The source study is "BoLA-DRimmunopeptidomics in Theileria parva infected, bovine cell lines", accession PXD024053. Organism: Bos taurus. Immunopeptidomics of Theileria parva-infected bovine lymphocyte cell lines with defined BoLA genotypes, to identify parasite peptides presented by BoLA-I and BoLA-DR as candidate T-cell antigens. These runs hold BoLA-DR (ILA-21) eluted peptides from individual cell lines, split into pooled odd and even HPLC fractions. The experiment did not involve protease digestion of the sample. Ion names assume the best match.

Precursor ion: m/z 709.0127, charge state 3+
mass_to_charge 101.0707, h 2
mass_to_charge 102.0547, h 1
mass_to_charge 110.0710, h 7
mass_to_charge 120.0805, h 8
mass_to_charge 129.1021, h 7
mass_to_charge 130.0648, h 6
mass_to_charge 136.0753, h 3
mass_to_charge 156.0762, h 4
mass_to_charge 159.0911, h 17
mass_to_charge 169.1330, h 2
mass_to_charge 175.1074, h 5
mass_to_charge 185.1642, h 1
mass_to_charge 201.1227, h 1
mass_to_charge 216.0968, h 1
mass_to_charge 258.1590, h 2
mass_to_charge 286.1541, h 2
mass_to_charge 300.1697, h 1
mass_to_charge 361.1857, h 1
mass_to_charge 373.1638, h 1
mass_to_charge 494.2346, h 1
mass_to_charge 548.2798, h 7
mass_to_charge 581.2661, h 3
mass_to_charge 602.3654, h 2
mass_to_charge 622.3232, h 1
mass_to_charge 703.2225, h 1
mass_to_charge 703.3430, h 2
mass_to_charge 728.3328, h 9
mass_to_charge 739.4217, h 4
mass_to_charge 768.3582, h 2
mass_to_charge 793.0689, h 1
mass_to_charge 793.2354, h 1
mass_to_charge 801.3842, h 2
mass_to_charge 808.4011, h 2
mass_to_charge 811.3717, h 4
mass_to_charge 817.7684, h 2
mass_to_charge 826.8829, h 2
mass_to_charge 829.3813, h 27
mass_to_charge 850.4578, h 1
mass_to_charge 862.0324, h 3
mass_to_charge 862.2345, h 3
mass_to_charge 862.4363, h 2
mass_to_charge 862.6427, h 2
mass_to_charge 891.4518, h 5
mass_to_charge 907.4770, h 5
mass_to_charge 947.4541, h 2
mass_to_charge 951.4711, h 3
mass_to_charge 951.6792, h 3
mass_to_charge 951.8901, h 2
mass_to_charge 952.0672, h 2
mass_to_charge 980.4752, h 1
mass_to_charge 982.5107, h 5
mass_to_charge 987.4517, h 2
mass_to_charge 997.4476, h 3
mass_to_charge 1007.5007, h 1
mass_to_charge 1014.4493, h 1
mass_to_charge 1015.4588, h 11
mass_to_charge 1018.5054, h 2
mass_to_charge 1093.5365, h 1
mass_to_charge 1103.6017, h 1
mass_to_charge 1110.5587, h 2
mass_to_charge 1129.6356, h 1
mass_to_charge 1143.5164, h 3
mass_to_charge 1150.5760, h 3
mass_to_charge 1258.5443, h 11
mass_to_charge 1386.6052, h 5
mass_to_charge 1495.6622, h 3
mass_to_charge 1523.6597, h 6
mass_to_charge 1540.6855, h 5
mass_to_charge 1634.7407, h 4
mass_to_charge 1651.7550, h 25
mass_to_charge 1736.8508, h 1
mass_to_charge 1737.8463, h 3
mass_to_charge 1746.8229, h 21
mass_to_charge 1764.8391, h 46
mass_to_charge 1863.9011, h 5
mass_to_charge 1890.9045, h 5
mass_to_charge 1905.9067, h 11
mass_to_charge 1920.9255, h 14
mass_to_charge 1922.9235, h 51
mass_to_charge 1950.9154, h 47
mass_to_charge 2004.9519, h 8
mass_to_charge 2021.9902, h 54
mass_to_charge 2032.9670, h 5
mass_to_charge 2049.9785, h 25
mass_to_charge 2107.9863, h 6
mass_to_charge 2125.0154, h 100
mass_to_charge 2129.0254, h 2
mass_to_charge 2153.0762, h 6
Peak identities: 2125.0154 [precursor], 2021.9902 [a16], 1922.9235 [a15], 1950.9154 [b15], 1764.8391 [b14], 829.3813 [b7], 1651.7550 [b13], 2049.9785 [b16], 1746.8229 [b14-H2O], 159.0911 [immonium W], 1258.5443 [b10], 1015.4588 [b8], 728.3328 [b6], 120.0805 [immonium F], 110.0710 [immonium H], 1523.6597 [b12], 175.1074 [y2], 1386.6052 [b11], 2032.9670 [b16-NH3], 982.5107 [y8], 739.4217 [y6], 811.3717 [b7-H2O], 1634.7407 [b13-NH3], 1143.5164 [b9], 581.2661 [b5], 997.4476 [b8-H2O], 1495.6622 [a12], 602.3654 [y5], 101.0707 [immonium Q], 258.1590 [internal-WV-CO], 801.3842 [a7], 1110.5587 [y9], 286.1541 [internal-WV], 850.4578 [y7-NH3], 1736.8508 [a14], 1007.5007 [y16++], 361.1857 [y3], 102.0547 [immonium E], 300.1697 [internal-LW], 1093.5365 [y9-NH3], 494.2346 [b4]
Ranked matches:
- (-17.03)-QPERSFTWQDQHKLWVG 0.99
Chemical formula: C98H137N27O27
Calculated mass: 2124.0177 Da
Error: -0.7 ppm
Bond coverage: 14 of 16
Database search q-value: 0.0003
Observed mass: 2124.016 Da
Residues whose order the peaks leave open: P2-R4